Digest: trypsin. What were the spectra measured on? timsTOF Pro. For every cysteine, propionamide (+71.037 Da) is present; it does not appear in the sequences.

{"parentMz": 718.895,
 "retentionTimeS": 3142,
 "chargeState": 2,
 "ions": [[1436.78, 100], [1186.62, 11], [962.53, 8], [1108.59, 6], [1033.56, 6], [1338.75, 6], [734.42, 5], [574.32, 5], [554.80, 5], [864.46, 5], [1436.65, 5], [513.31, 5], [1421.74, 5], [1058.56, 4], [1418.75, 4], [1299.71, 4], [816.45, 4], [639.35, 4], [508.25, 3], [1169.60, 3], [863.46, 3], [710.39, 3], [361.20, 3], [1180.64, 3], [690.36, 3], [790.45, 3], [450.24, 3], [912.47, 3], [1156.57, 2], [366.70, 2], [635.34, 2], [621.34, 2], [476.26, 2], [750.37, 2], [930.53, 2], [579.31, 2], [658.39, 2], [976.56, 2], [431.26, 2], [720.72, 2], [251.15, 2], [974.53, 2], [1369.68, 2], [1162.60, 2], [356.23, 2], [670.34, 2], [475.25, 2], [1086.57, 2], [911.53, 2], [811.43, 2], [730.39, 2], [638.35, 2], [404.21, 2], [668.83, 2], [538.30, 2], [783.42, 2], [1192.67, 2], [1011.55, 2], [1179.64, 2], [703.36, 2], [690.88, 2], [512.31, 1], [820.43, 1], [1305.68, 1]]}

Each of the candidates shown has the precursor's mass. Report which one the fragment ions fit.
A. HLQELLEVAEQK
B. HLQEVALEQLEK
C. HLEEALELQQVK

A = HLQELLEVAEQK. Compare the matched b and y ions: 16 for A, 5 for B and 3 for C.

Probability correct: 99%
What each peak is: 251.15 b2; 361.20 b3-H2O; 404.21 y3; 475.25 y4; 508.25 b4; 574.32 y5; 621.34 b5; 703.36 y6; 710.39 precursor-NH3++; 734.42 b6; 816.45 y7; 863.46 b7; 911.53 y8-H2O; 962.53 b8; 1033.56 b9; 1058.56 y9; 1162.60 b10; 1169.60 y10-NH3; 1186.62 y10; 1299.71 y11